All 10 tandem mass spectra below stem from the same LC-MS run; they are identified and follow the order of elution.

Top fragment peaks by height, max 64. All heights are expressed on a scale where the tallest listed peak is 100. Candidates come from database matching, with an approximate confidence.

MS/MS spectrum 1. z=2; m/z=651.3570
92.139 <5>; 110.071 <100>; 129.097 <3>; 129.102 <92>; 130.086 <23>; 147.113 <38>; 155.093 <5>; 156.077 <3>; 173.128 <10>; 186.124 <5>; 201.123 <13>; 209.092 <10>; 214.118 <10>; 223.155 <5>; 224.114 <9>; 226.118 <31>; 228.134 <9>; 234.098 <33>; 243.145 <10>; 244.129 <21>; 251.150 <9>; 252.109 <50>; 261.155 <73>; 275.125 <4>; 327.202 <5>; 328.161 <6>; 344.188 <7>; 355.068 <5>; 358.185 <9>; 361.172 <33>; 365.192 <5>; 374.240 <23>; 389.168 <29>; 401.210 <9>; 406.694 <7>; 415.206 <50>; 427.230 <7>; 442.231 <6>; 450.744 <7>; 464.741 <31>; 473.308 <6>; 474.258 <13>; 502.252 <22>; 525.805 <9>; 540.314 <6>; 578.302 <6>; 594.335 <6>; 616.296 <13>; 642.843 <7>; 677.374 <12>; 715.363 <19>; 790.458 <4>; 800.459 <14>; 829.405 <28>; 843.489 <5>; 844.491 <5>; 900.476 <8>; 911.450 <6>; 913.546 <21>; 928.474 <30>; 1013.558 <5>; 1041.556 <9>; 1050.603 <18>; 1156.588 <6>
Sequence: GGHHLNVNVLNK (0.99)
Precursor error: -0.4 ppm
Intensity explained: 86%
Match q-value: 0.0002
From protein: Formate acetyltransferase (pflB, C7G8N9)
Neutral mass: 1300.699 Da
Annotated peaks: 110.07: immonium H; 129.10: y1-H2O; 130.09: y1-NH3; 147.11: y1; 186.12: int(NV-CO); 214.12: int(NV); 223.16: int(HL-CO); 224.11: a3; 228.13: int(LN); 234.10: b3-H2O; 243.15: y2-H2O; 244.13: y2-NH3; 251.15: int(HL); 252.11: b3; 261.16: y2; 275.13: int(HH); 327.20: int(LNV); 328.16: int(NVN); 358.19: b7++; 361.17: a4; 365.19: int(HLN); 374.24: y3; 389.17: b4; 406.69: b8-NH3++; 415.21: b8++; 427.23: int(NVNV); 464.74: b9++; 473.31: y4; 474.26: a5; 502.25: b5; 525.81: y9++; 578.30: b11++; 594.34: y10++; 616.30: b6; 642.84: parent-NH3++; 715.36: b7; 800.46: y7; 829.41: b8; 900.48: a9; 911.45: b9-NH3; 913.55: y8; 928.47: b9; 1013.56: a10; 1041.56: b10; 1050.60: y9

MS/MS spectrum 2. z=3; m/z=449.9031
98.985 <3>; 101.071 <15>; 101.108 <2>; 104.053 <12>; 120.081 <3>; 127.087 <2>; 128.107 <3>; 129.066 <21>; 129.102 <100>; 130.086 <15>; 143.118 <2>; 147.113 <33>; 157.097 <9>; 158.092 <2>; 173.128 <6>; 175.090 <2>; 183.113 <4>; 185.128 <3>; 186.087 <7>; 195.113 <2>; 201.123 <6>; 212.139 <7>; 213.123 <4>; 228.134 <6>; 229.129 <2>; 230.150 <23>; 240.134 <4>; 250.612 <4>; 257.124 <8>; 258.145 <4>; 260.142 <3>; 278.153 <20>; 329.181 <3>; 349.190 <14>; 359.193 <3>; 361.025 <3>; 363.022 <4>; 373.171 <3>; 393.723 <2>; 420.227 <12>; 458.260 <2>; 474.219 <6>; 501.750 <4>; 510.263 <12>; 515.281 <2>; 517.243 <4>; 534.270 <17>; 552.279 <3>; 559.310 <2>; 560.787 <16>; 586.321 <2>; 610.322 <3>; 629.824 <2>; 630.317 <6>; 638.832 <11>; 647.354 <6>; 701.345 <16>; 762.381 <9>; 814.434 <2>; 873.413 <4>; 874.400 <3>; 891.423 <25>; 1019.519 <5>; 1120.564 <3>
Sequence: AGVTKEDINAAMK (0.99)
Precursor error: +0.8 ppm
Intensity explained: 91%
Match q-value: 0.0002
From protein: Glyceraldehyde-3-phosphate dehydrogenase (gap, C7GDN3)
Neutral mass: 1346.687 Da
Annotated peaks: 101.07: a2; 101.11: immonium K; 104.05: immonium M; 129.07: b2; 129.10: y1-H2O; 130.09: y1-NH3; 147.11: y1; 157.10: int(GV); 158.09: int(NA-CO); 173.13: int(VT-CO); 183.11: int(VT-H2O); 186.09: int(NA); 201.12: int(VT); 212.14: int(TK-H2O); 228.13: b3; 230.15: int(TK); 240.13: int(KE-H2O); 257.12: int(NAA); 258.15: int(KE); 260.14: y2-H2O; 278.15: y2; 329.18: b4; 349.19: y3; 359.19: int(TKE); 373.17: int(KED); 420.23: y4; 458.26: int(VTKE); 474.22: int(TKED); 501.75: y9-NH3++; 510.26: y9++; 517.24: y5-NH3; 534.27: y5; 552.28: y10-NH3++; 560.79: y10++; 586.32: b6; 610.32: y11++; 629.82: y12-H2O++; 638.83: y12++; 647.35: y6; 701.35: b7; 762.38: y7; 814.43: b8; 873.41: y8-H2O; 874.40: y8-NH3; 891.42: y8; 1019.52: y9; 1120.56: y10

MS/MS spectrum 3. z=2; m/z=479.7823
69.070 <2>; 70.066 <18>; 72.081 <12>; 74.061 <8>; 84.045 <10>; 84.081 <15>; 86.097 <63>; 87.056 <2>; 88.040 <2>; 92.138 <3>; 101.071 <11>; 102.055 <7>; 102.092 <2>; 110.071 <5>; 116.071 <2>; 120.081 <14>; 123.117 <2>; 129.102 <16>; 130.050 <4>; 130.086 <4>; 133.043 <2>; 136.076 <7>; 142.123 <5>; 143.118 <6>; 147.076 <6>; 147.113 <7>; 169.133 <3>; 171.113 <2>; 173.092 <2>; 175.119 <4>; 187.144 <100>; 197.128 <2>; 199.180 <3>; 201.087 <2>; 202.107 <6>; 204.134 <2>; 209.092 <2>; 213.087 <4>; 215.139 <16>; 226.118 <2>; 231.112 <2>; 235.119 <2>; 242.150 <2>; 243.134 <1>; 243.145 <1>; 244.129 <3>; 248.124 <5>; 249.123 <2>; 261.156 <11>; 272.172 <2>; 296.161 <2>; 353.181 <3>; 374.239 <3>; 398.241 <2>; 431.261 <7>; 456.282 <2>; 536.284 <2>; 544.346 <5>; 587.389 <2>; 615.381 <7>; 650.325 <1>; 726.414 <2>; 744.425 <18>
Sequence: TIEALGLNK (0.99)
Precursor error: +0.6 ppm
Intensity explained: 69%
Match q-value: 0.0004
From protein: Large ribosomal subunit protein uL30 (rpmD, C7GCY6)
Neutral mass: 957.550 Da
Annotated peaks: 74.06: a1; 84.05: immonium E-H2O; 84.08: immonium K-NH3; 86.10: immonium L/I; 87.06: immonium N; 102.06: immonium E; 129.10: y1-H2O; 130.09: y1-NH3; 143.12: int(LG-CO); 147.11: y1; 171.11: int(LG); 173.09: int(EA-CO); 187.14: a2; 197.13: b2-H2O; 201.09: int(EA); 215.14: b2; 242.15: int(ALG); 243.13: int(IE); 243.15: y2-H2O; 244.13: y2-NH3; 261.16: y2; 374.24: y3; 398.24: int(LGLN); 431.26: y4; 544.35: y5; 615.38: y6; 726.41: y7-H2O; 744.43: y7

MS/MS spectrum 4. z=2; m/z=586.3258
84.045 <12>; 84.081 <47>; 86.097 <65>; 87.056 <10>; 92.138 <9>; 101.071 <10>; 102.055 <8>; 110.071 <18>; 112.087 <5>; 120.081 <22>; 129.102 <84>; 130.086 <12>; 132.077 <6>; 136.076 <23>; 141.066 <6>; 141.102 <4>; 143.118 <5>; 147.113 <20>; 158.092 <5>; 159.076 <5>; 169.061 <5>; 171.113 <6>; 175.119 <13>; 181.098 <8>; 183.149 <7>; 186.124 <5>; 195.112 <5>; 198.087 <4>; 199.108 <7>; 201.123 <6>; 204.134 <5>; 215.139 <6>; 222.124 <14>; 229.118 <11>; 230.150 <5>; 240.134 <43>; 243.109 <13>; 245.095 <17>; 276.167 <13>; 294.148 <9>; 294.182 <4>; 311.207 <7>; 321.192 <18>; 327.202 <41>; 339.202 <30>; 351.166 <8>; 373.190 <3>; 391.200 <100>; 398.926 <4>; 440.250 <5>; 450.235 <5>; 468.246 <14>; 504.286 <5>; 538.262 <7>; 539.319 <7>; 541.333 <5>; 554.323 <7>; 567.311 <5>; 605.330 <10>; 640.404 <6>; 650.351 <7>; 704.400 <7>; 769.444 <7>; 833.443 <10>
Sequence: [Gln->pyro-Glu]-QKVEVTIPM[Oxidation]K (0.99)
Precursor error: +4.4 ppm
Intensity explained: 74%
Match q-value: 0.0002
From protein: Ribosome hibernation promoting factor (raiA, C7G8P2)
Neutral mass: 1170.637 Da
Annotated peaks: 84.05: a1; 84.08: immonium K-NH3; 86.10: immonium L/I; 101.07: immonium Q; 102.06: immonium E; 129.10: y1-H2O; 130.09: y1-NH3; 147.11: y1; 201.12: int(VT); 215.14: int(TI); 222.12: b2-H2O; 229.12: int(VE); 230.15: y2-CH4SO; 240.13: b2; 245.10: int(PM[Oxidation]); 294.15: y2; 311.21: a3; 321.19: b3-H2O; 327.20: y3-CH4SO; 339.20: b3; 373.19: y3-H2O; 391.20: y3; 440.25: a4; 450.24: b4-H2O; 468.25: b4; 504.29: y4; 539.32: a5; 541.33: y5-CH4SO; 554.32: parent-CH4SO++; 567.31: b5; 605.33: y5; 640.40: y6-CH4SO; 650.35: b6-H2O; 704.40: y6; 769.44: y7-CH4SO; 833.44: y7

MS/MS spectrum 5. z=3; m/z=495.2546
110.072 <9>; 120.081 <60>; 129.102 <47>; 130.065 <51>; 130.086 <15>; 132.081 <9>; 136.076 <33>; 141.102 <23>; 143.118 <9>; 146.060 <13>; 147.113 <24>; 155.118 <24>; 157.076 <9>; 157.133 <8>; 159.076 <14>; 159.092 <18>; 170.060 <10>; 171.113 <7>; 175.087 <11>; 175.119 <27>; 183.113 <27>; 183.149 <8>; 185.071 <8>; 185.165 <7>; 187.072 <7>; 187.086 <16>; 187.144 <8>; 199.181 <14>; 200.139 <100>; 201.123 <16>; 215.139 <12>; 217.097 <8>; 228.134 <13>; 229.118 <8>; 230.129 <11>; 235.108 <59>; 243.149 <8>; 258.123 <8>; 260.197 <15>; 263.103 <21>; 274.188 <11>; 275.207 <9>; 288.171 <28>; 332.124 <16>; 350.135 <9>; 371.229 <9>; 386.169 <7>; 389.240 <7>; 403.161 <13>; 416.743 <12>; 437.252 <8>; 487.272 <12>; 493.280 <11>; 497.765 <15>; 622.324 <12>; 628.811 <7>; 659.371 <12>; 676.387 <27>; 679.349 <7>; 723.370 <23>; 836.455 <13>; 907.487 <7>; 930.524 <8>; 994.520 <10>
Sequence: NIDFSALTEAM[Oxidation]KK (0.99)
Precursor error: +2.1 ppm
Intensity explained: 38%
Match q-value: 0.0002
From protein: DUF4867 domain-containing protein (RIL182_01264, C7GDQ8)
Neutral mass: 1482.742 Da
Annotated peaks: 120.08: immonium F; 129.10: y1-H2O; 130.09: y1-NH3; 147.11: y1; 200.14: a2; 228.13: b2; 275.21: y2; 332.12: int(DFS-H2O); 350.14: int(DFS); 493.28: y4; 497.77: y9++; 622.32: y5; 628.81: y11++; 659.37: y6-CH4SO; 723.37: y6; 836.46: y7; 907.49: y8; 930.52: y9-CH4SO; 994.52: y9

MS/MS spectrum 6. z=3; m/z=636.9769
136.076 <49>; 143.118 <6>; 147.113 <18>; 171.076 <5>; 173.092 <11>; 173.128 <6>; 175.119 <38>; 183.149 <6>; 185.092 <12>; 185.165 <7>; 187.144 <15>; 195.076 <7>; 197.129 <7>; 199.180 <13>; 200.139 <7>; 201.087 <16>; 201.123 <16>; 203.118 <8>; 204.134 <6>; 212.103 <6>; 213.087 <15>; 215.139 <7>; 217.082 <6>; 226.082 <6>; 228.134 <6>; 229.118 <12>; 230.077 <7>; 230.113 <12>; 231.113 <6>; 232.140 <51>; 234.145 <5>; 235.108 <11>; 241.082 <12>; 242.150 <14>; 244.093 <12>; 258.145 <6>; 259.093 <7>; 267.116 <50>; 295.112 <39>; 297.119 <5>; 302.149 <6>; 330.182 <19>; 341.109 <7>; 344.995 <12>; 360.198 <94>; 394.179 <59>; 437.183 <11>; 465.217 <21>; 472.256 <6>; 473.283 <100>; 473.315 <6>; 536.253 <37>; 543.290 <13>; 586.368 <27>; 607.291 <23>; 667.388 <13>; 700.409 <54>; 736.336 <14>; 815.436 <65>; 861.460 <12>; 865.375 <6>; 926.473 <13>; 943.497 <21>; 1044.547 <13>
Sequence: M[Oxidation]FVAAAEETQDNLIQGR (0.99)
Precursor error: +2.2 ppm
Intensity explained: 73%
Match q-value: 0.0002
From protein: L-fucose isomerase C-terminal domain-containing protein (RIL182_01265, C7GDQ7)
Neutral mass: 1907.909 Da
Annotated peaks: 173.09: int(AE-CO); 175.12: y1; 200.14: int(NL-CO); 201.09: int(AE); 212.10: int(TQ-H2O); 228.13: int(NL); 230.08: int(DN); 230.11: int(TQ); 231.11: b2-CH4SO; 232.14: y2; 241.08: int(EE-H2O); 242.15: int(IQ); 244.09: int(QD); 259.09: int(EE); 267.12: a2; 295.11: b2; 330.18: b3-CH4SO; 360.20: y3; 394.18: b3; 465.22: b4; 472.26: y8++; 473.28: y4; 536.25: b5; 543.29: b6-CH4SO; 586.37: y5; 607.29: b6; 700.41: y6; 736.34: b7; 815.44: y7; 865.38: b8; 926.47: y8-NH3; 943.50: y8; 1044.55: y9

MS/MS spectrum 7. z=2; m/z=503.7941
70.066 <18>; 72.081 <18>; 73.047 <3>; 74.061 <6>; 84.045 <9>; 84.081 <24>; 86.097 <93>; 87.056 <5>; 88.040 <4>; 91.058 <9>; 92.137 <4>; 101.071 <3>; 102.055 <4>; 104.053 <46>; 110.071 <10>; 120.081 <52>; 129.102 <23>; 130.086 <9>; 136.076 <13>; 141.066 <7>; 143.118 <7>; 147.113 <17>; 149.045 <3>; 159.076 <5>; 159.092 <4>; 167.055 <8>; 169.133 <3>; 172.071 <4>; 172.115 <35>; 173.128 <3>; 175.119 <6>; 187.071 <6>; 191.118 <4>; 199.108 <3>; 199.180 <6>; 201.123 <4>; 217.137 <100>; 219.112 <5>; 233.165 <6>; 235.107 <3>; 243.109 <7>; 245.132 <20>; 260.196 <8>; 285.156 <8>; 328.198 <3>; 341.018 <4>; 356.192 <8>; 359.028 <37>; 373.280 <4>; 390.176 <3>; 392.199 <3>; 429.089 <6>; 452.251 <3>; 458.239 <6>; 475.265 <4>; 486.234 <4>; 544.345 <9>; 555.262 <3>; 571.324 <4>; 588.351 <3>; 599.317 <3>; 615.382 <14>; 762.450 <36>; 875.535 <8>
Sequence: MLFAGNLIK (0.99)
Precursor error: +5.5 ppm
Intensity explained: 63%
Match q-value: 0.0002
From protein: DegT/DnrJ/EryC1/StrS aminotransferase family protein (colD, C7G9D8)
Neutral mass: 1005.574 Da
Annotated peaks: 84.08: immonium K-NH3; 86.10: immonium L/I; 87.06: immonium N; 104.05: immonium M; 120.08: immonium F; 129.10: y1-H2O; 130.09: y1-NH3; 147.11: y1; 172.07: int(GN); 191.12: int(FA-CO); 217.14: a2; 219.11: int(FA); 243.11: int(AGN); 245.13: b2; 260.20: y2; 285.16: int(GNL); 356.19: int(AGNL); 373.28: y3; 390.18: int(FAGN); 392.20: b3; 544.35: y5; 615.38: y6; 762.45: y7; 875.54: y8

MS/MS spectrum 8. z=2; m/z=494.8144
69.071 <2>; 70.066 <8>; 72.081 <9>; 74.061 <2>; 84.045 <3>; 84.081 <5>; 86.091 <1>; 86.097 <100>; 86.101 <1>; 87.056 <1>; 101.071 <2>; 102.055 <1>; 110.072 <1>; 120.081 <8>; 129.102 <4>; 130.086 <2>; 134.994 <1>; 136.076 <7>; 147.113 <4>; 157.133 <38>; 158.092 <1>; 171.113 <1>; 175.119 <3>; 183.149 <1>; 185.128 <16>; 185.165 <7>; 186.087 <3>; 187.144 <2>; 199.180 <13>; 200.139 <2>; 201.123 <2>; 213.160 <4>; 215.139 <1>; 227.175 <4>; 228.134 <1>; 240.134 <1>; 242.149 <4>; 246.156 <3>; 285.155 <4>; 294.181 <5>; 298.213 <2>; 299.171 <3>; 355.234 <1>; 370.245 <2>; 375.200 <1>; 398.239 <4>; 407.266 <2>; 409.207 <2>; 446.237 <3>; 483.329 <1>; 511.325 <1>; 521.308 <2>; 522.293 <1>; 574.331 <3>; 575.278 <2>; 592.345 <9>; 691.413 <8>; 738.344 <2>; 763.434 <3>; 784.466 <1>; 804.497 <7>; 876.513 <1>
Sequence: AIIVANLFK (0.99)
Precursor error: +2.6 ppm
Intensity explained: 79%
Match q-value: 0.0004
From protein: Uncharacterized protein (RIL182_01214, C7GE12)
Neutral mass: 987.614 Da
Annotated peaks: 72.08: immonium V; 84.08: immonium K-NH3; 86.10: immonium L/I; 87.06: immonium N; 120.08: immonium F; 129.10: y1-H2O; 130.09: y1-NH3; 147.11: y1; 157.13: a2; 158.09: int(AN-CO); 171.11: int(VA); 185.13: b2; 185.17: int(IV-CO); 186.09: int(AN); 199.18: int(II-CO); 200.14: int(NL-CO); 213.16: int(IV); 227.18: int(II); 228.13: int(NL); 285.16: int(VAN); 294.18: y2; 298.21: b3; 299.17: int(ANL); 398.24: int(IVAN); 407.27: y3; 521.31: y4; 592.35: y5; 691.41: y6; 804.50: y7
Further peaks fit a co-eluting peptide: IAFTVTIYEAEAR [z=3] - 175.12: y1; 246.16: y2; 375.20: y3; 446.24: y4; 575.28: y5; 738.34: y6

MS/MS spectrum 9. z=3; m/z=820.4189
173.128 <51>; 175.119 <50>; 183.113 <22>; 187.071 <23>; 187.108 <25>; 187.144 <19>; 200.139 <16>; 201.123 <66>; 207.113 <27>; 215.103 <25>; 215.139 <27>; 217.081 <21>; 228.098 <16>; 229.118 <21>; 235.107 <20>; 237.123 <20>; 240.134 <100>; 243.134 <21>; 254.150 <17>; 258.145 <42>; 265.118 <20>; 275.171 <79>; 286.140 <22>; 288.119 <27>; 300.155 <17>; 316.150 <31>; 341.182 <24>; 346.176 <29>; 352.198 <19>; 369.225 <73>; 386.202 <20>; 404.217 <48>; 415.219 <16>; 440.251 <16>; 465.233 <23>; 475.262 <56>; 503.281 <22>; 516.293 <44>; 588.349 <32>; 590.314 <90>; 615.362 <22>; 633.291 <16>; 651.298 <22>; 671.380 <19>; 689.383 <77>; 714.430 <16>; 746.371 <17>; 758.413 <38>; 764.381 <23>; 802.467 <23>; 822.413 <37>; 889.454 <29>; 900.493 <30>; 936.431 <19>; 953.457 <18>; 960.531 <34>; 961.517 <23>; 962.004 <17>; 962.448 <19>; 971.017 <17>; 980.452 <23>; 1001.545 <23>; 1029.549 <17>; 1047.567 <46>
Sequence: VTYTGELSEVDAFSGTIVSVEKQ (0.90)
Precursor error: +9.5 ppm
Intensity explained: 61%
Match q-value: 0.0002
From protein: DUF1344 domain-containing protein (RIL182_03191, C7G741)
Neutral mass: 2458.235 Da
Annotated peaks: 173.13: a2; 183.11: b2-H2O; 187.07: int(GE); 187.11: int(VS); 187.14: int(TI-CO); 201.12: b2; 207.11: int(FS-CO); 215.10: int(VD); 215.14: int(TI); 217.08: int(SE); 229.12: int(EV); 235.11: int(FS); 237.12: int(TY-CO); 243.13: int(EL); 258.15: y2-NH3; 265.12: int(TY); 275.17: y2; 286.14: int(VDA); 288.12: int(TGE); 300.16: int(GEL); 316.15: int(SEV); 346.18: b3-H2O; 386.20: y3-H2O; 404.22: y3; 415.22: int(VSVE); 465.23: b4; 503.28: y4; 590.31: y5; 633.29: b6-H2O; 651.30: b6; 689.38: y6; 746.37: b7-H2O; 764.38: b7; 802.47: y7; 960.53: y9; 962.45: b9-H2O; 980.45: b9; 1029.55: y10-H2O; 1047.57: y10

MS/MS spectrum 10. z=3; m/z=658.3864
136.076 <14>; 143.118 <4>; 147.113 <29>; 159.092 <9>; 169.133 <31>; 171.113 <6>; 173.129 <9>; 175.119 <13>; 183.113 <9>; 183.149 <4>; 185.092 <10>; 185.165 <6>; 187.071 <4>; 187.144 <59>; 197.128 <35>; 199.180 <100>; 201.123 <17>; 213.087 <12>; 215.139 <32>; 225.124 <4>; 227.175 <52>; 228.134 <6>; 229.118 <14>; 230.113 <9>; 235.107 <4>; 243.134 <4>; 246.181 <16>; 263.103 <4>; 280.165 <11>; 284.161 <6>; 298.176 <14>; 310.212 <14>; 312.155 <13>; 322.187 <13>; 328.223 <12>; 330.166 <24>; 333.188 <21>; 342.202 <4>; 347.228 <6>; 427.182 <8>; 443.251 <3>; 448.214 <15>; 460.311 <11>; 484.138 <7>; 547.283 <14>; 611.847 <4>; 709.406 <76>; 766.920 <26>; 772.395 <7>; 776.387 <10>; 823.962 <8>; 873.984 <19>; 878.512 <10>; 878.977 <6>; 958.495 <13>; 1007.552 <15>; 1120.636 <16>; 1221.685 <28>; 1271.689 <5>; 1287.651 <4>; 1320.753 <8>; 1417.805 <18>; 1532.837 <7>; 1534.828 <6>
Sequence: ILTLDPVTIEFRDLTVK (0.99)
Precursor error: +6.5 ppm
Intensity explained: 77%
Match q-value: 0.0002
From protein: Uncharacterized protein (RIL182_01193, C7GE35)
Neutral mass: 1972.137 Da
Annotated peaks: 147.11: y1; 169.13: int(PV-CO); 173.13: int(VT-CO); 183.11: int(VT-H2O); 185.09: int(DP-CO); 187.14: int(LT-CO); 197.13: int(PV); 199.18: a2; 201.12: int(VT); 213.09: int(DP); 215.14: int(LT); 225.12: int(IE-H2O); 227.18: b2; 229.12: int(LD); 243.13: int(IE); 246.18: y2; 280.17: int(PVT-H2O); 298.18: int(PVT); 310.21: b3-H2O; 312.16: int(DPV); 328.22: b3; 330.17: int(TLD); 347.23: y3; 443.25: int(LTLD); 460.31: y4; 709.41: y12++; 766.92: y13++; 873.98: y15++; 878.51: y7; 1007.55: y8; 1120.64: y9; 1221.69: y10; 1320.75: y11; 1417.81: y12; 1532.84: y13

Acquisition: The sample was prepared from Roseburia intestinalis L1-82. The sample: strain: L1-82; genome: PRJNA30005; medium: YCFA with 0.5% acetylated galactoglucomannan; time: mid-exponential phase. Protease for the digest: trypsin. Fragmentation was carried out by HCD, with Q Exactive as the instrument.